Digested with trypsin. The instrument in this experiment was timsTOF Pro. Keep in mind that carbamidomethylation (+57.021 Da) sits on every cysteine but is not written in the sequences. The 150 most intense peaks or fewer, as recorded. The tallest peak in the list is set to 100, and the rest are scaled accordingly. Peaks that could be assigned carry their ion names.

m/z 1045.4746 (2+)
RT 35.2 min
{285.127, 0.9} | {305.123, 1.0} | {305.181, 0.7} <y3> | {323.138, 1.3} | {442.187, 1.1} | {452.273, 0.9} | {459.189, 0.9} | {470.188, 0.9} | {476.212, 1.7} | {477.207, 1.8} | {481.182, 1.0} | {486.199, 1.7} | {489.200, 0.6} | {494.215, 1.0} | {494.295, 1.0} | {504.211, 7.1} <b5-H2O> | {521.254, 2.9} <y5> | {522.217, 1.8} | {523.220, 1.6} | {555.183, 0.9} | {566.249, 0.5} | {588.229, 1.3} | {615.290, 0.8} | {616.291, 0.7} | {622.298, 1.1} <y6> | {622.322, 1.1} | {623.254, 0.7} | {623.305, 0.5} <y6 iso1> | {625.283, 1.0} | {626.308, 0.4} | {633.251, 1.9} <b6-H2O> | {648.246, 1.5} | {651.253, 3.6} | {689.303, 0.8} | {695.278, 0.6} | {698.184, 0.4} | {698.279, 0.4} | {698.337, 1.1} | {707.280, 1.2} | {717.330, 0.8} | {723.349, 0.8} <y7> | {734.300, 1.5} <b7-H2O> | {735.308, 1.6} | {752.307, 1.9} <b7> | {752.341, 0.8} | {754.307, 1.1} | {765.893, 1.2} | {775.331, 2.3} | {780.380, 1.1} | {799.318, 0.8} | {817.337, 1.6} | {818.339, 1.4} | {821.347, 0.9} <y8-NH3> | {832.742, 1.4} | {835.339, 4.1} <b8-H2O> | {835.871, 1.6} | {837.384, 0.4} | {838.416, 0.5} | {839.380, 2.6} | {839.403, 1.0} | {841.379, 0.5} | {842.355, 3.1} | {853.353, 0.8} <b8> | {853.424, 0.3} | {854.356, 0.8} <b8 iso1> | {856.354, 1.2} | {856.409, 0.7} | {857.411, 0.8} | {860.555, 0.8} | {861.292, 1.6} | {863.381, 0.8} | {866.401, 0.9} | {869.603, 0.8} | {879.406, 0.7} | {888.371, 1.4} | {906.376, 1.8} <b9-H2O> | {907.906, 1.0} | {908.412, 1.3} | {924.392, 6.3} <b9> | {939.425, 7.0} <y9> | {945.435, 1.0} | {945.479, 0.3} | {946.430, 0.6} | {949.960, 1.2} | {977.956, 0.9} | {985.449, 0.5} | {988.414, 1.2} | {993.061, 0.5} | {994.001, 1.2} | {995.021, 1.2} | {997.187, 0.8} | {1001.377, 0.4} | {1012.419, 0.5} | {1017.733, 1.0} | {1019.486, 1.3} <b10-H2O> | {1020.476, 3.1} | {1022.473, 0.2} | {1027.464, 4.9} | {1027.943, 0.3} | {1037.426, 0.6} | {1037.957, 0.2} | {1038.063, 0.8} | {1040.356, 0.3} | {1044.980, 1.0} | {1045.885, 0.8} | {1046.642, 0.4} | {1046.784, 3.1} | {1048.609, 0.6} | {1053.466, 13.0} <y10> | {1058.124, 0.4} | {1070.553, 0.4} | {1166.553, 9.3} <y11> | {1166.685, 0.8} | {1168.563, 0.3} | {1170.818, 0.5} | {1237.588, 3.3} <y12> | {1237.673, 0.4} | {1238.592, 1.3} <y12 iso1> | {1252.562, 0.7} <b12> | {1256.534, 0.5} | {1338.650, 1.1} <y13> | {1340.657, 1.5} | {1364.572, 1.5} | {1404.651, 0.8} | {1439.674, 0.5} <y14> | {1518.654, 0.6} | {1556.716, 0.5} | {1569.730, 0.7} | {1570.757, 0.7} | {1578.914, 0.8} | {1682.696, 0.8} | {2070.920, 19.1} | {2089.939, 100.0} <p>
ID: EPGTHETTAINTDTTDTGTK
Match probability: 90%
Formula: C84H136N24O38
Theoretical neutral mass: 2088.9447 Da
Matched intensity: 57%
Bond coverage: 11 of 19
Residues the ladder does not order: E1-E6, D16-T17, G18-K20